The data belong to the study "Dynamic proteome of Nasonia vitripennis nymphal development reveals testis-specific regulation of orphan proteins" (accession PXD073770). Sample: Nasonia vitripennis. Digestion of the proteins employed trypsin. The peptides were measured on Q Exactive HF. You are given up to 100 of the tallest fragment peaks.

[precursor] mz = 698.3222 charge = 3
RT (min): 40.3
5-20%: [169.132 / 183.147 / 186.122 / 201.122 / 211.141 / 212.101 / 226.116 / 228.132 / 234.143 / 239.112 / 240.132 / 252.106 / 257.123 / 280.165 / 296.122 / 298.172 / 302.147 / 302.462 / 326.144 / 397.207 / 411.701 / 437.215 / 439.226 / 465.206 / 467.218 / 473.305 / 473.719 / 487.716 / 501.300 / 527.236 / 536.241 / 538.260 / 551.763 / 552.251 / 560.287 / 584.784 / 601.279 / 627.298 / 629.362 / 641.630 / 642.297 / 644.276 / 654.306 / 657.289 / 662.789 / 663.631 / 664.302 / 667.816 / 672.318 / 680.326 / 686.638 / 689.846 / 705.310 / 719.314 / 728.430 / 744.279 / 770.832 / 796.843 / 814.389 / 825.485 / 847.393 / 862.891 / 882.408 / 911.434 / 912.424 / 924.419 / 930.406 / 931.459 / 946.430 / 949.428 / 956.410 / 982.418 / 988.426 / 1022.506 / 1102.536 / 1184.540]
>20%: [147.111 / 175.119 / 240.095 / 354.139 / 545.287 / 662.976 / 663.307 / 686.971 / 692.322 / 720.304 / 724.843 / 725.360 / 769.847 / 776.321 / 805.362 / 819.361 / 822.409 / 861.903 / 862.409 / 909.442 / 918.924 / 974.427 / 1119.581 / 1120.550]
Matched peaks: 175.119 = y1 +R | 545.287 = y4 +PLC(+57.02) | 705.310 = y5 +C(+57.02) | 819.361 = y6 +N | 982.418 = y7 +Y | 662.789 = y10^2 +RGE | 720.304 = y11^2 +D | 769.847 = y12^2 +V | 805.362 = y13^2 +A | 861.903 = y14^2 +L | 918.924 = y15^2 +N | 257.123 = b2 +QQ | 796.843 = y13-17^2 | 974.427 = y16-17^2 | 239.112 = b2-18 | 240.095 = b2-17 | 354.139 = b3-17 | 467.218 = b4-17 | 538.260 = b5-17 | 692.322 = precursor-18^3 | 862.409 = y14^2+i
Peptide: QQNLAVDRGEYNC(+57.02)PLC(+57.02)R
Est. probability: 90%
Modified residues: carbamidomethylation on C13 and carbamidomethylation on C16
Theoretical neutral mass: 2091.9578 Da
Mass error: -6.2 ppm
Matched intensity: 41%
Probable co-eluting peptide: NVRDSM(+15.99)GPTPLSPATYTNR (3+, m/z 698.34): 719.314 = b6 | 725.360 = y6 | 822.409 = y7 | 909.442 = y8 | 1119.581 = y10